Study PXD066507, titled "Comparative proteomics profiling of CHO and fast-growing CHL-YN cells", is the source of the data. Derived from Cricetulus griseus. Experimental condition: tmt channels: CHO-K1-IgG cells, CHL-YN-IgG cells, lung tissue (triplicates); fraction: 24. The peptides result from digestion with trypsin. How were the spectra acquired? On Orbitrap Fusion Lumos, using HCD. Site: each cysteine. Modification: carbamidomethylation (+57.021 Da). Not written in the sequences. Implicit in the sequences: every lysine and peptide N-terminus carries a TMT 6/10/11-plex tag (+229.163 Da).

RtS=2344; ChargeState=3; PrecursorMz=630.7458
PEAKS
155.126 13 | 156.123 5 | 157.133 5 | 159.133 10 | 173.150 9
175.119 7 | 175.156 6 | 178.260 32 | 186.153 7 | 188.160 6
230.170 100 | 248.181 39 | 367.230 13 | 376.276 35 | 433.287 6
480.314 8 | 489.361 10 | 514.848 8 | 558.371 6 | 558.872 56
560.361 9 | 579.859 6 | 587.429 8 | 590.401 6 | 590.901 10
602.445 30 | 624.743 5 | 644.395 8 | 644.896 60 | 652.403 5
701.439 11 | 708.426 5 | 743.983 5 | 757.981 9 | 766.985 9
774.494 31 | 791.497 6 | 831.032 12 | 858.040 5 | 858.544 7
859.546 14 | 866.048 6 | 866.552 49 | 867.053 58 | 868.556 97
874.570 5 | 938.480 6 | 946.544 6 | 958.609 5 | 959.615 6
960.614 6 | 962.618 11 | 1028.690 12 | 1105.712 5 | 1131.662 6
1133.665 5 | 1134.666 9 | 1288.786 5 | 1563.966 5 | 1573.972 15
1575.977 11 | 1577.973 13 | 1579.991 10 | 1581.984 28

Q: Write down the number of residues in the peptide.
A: 9 amino acid residues.

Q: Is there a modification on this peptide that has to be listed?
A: Nope.

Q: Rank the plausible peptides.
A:
* KKGDGDILK	very high

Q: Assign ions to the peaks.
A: 230.170: tag ion; 644.896: b6(2+); 558.872: b4(2+); 376.276: y1; 774.494: y5; 602.445: y3; 701.439: b7(2+); 489.361: y2; 757.981: b8(2+); 587.429: b1; 946.544: y7; 652.403: y8(2+); 1288.786: b6; 624.743: prec-H2O(3+)